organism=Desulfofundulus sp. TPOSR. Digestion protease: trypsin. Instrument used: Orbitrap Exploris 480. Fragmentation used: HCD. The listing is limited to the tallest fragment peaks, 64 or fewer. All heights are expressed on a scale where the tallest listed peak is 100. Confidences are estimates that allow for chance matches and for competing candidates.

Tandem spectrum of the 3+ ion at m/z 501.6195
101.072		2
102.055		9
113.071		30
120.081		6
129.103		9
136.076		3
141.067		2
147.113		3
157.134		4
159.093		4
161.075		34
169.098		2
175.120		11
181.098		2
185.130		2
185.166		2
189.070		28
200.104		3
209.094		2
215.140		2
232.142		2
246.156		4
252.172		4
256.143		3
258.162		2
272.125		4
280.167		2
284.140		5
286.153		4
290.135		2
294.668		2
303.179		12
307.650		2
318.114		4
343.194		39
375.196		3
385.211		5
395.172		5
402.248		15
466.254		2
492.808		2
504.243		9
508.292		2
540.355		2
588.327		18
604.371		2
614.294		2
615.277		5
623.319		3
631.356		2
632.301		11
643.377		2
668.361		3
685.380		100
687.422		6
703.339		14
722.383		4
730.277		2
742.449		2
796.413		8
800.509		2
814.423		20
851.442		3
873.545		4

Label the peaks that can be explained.
m/z 175.120: y1 +R
m/z 246.156: y2 +A
m/z 375.196: y3 +E
m/z 504.243: y4 +E
m/z 632.301: y5 +Q
m/z 703.339: y6 +A
m/z 588.327: y10^2+
m/z 200.104: b2 +AQ
m/z 540.355: b5 +KVL
m/z 687.422: b6 +F
m/z 800.509: b7 +L
m/z 614.294: y5-H2O
m/z 615.277: y5-NH3
m/z 307.650: y5-H2O^2+
m/z 643.377: y11-H2O^2+
m/z 101.072: immonium Q
m/z 102.055: immonium E
m/z 120.081: immonium F

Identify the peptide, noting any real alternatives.
1. AQKVLFLAQEEAR 99%